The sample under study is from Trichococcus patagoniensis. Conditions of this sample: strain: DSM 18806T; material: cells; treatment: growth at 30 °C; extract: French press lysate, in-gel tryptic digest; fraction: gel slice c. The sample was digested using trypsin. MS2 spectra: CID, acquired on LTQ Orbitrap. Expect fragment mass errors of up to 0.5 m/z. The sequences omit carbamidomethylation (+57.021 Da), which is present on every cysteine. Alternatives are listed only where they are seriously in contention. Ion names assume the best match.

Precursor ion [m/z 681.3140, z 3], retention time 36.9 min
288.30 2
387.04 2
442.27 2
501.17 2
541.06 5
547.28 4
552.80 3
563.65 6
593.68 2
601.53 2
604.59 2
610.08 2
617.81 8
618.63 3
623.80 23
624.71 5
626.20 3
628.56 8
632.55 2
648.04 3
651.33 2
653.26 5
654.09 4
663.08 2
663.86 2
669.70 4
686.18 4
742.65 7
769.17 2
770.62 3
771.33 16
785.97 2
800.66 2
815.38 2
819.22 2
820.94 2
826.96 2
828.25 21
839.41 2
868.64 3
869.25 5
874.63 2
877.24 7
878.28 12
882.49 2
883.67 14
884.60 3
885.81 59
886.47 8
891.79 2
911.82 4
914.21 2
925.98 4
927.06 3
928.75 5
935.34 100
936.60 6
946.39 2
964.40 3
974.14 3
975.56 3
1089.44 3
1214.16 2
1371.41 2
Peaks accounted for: 946.39: y8, 547.28: y9^2+, 771.33: y13^2+, 828.25: y14^2+, 885.81: y15^2+, 935.34: y16^2+, 501.17: b5, 653.26: b7-18
Putative peptide: TAVDNGIDYFDHADIYGR
Certainty: 0.99
Modified residues: none
Calculated mass: 2040.9177 Da
Precursor mass error: +1.2 ppm
Bonds covered: 6 of 17
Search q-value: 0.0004
Protein match: Putative oxidoreductase (C8U37_11191, A0A2T5IJK2)
Observed mass: 2040.920 Da